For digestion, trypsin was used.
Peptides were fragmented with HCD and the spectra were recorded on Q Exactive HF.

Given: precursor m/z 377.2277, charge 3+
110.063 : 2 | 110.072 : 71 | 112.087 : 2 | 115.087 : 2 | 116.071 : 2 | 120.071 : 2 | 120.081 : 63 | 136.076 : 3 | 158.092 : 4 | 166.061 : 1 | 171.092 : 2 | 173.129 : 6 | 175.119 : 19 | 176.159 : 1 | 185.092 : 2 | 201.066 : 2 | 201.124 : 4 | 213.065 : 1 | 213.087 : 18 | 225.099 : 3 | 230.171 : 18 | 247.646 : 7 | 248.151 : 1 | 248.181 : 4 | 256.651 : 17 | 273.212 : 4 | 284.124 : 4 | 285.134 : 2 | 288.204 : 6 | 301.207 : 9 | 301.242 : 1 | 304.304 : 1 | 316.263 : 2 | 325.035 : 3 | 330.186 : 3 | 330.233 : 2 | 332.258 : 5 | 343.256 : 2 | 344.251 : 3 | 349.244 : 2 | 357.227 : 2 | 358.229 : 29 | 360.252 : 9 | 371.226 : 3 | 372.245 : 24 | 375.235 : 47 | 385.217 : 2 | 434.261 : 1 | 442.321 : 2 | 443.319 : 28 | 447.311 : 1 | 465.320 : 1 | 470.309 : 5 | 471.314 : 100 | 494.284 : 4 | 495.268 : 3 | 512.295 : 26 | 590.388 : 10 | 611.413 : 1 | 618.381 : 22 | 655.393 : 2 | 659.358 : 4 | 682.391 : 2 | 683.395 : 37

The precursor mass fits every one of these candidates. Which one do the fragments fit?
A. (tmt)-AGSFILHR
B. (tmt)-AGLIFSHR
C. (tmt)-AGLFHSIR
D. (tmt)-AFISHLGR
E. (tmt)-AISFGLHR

Answer: C
Matched b and y ions stand at 3 for A, 6 for B, 11 for C, 3 for D and 2 for E.

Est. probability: 0.99
Fragment matches: 175.119 y_1; 288.204 y_2; 375.235 y_3; 512.295 y_4; 256.651 y_4++; 659.358 y_5; 330.186 y_5++; 301.207 b_1; 358.229 b_2; 471.314 b_3; 618.381 b_4; 158.092 y_1-NH3; 357.227 y_3-H2O; 494.284 y_4-H2O; 495.268 y_4-NH3; 247.646 y_4-H2O++; 273.212 a_1; 330.233 a_2; 443.319 a_3; 590.388 a_4; 371.226 parent-H2O+++; 173.129 int(SI-CO); 201.124 int(SI); 225.099 int(HS); 285.134 int(FH); 110.072 imm H; 112.087 imm R-NH3; 120.081 imm F; 230.171 whole tag